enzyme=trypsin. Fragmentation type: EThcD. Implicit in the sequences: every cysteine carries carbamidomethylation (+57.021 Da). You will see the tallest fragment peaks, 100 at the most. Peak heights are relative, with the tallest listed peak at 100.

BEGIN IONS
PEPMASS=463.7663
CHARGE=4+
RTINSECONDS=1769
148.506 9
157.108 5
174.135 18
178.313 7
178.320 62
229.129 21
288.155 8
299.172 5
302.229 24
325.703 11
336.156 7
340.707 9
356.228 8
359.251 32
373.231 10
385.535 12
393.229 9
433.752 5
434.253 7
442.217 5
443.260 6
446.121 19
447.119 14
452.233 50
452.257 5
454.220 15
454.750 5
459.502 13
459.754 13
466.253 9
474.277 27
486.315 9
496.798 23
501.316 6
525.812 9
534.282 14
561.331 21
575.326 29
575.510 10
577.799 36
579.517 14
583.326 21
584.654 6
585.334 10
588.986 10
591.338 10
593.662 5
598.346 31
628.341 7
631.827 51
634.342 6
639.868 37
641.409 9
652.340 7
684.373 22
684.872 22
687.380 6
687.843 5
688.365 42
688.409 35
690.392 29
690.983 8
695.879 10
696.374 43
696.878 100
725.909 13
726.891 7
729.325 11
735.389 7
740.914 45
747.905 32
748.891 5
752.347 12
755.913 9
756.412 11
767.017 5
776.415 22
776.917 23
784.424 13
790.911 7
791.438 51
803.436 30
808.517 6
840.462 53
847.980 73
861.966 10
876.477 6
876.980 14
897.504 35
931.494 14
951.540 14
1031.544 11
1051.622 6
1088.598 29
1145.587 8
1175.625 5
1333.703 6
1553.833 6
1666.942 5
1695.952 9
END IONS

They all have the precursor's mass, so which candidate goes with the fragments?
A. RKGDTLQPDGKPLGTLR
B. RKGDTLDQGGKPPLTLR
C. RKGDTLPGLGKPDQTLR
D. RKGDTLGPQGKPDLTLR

RKGDTLDQGGKPPLTLR (B).

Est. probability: 99%
Matched peaks: y1-18 (157.108), c1 (174.135), b4(2+) (229.129), c2 (302.229), c3 (359.251), z3 (373.231), c8(2+) (466.253), c4 (474.277), z4 (486.315), z10(2+) (525.812), c5 (575.326), z11(2+) (583.326), y11(2+) (591.338), z12(2+) (639.868), c13(2+) (684.373), c13(2+) M+1 (684.872), c6 (688.409), z13(2+) (690.392), c14(2+) (740.914), z14(2+) (747.905), y14(2+) (755.913), y14(2+) M+1 (756.412), z15(2+) (776.415), z15(2+) M+1 (776.917), y15(2+) (784.424), c15(2+) (791.438), c7 (803.436), z7 (808.517), z16(2+) (840.462), c16(2+) (847.980), c8 (931.494), z10+1 (1051.622), y16 (1695.952)